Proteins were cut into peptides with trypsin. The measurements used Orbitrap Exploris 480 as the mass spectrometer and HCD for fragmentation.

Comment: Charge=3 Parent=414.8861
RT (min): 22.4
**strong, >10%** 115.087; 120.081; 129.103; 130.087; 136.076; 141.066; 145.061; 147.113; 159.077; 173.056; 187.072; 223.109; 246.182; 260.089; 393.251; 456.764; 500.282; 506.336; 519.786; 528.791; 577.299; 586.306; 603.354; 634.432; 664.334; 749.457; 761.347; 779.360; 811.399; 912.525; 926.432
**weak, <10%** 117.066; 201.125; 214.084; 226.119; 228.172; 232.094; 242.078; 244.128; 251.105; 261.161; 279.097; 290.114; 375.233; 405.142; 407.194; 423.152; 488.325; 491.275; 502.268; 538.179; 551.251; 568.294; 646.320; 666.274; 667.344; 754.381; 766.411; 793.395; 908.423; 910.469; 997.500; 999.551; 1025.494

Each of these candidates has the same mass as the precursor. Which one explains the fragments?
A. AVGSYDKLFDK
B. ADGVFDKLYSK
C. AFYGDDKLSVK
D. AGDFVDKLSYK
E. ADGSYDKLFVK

Answer: E (ADGSYDKLFVK). Matched b and y ions by option: 2 for A, 6 for B, 3 for C, 4 for D and 14 for E.

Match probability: 0.99
Assignments: 117.066 internal GS-CO; 120.081 imm. F; 129.103 y1-H2O; 130.087 y1-NH3; 136.076 imm. Y; 145.061 internal GS; 147.113 y1; 159.077 a2; 173.056 internal DG; 187.072 b2; 223.109 internal SY-CO; 228.172 y2-H2O; 242.078 internal DGS-H2O; 244.128 internal DK; 246.182 y2; 251.105 internal SY; 260.089 internal DGS; 261.161 internal LF; 279.097 internal YD; 375.233 y6²⁺; 393.251 y3; 407.194 internal YDK; 423.152 internal DGSY; 456.764 y7²⁺; 488.325 y4-H2O; 491.275 y8-H2O²⁺; 500.282 y8²⁺; 506.336 y4; 519.786 y9-H2O²⁺; 528.791 y9²⁺; 577.299 y10-H2O²⁺; 586.306 y10²⁺; 634.432 y5; 749.457 y6; 912.525 y7; 999.551 y8